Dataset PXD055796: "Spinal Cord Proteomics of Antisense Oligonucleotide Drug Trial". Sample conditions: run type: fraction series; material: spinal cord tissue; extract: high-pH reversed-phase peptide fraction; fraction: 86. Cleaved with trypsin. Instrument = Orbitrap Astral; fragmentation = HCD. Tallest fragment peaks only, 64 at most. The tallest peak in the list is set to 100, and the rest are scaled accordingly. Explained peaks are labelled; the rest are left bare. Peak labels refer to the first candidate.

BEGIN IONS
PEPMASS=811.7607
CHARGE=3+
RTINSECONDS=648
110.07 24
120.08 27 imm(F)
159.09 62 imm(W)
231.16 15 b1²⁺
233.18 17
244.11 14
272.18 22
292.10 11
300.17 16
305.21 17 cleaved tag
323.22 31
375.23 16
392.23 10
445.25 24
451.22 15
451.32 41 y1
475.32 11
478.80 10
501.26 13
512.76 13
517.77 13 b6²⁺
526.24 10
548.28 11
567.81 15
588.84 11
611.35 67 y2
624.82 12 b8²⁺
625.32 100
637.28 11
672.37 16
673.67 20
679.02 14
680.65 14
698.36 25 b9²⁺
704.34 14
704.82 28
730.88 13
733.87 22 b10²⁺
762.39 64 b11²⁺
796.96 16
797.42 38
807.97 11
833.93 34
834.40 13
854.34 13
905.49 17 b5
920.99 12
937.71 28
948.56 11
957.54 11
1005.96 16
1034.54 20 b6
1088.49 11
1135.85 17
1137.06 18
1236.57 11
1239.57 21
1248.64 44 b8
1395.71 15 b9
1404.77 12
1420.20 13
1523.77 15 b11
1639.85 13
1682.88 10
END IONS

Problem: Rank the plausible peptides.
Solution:
#1 (+304.21)-RSEVEEVDFAGWLC(+57.02)K(+304.21), firm, 98%

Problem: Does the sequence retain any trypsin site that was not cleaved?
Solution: 1, located after R1.

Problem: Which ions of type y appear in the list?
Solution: y1 and y2.

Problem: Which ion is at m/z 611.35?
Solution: m/z 611.35 is assigned as y2, that is, the last 2 residues (CK), charge 1+.